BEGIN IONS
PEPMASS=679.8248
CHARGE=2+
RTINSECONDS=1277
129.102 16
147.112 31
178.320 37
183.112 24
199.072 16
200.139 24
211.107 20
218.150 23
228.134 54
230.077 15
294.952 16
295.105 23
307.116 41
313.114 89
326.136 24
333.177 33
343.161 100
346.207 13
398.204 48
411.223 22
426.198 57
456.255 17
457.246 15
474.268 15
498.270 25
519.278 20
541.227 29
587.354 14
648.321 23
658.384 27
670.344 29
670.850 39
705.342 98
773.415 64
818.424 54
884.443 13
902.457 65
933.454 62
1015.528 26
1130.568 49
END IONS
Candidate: [Gln->pyro-Glu]-QSNLDLGESVGEK
Probability: 99%
Other contenders: -
Modifications: cyclisation to pyroglutamate on the N-terminus | Precursor mass error: -0.8 ppm | Explained intensity: 50% | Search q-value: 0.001 | Order not fixed by the main ion series: Q1-S2, S9-V10, G11-E12
Fragment matches: y1-H2O (129.10) | y1 (147.11) | b2 (199.07) | b3-H2O (295.11) | b3 (313.11) | y3 (333.18) | internal NLD (343.16) | a4 (398.20) | b4 (426.20) | y5 (519.28) | b5 (541.23) | y6 (648.32) | y7 (705.34) | y8 (818.42) | y9 (933.45)

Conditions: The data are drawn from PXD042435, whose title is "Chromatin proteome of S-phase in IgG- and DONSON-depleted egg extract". Material from Xenopus laevis was analysed. The sample: material: egg extract replicating chromatin; fraction: band 03. The proteins underwent trypsin digestion. Spectra were acquired on Orbitrap Fusion Lumos.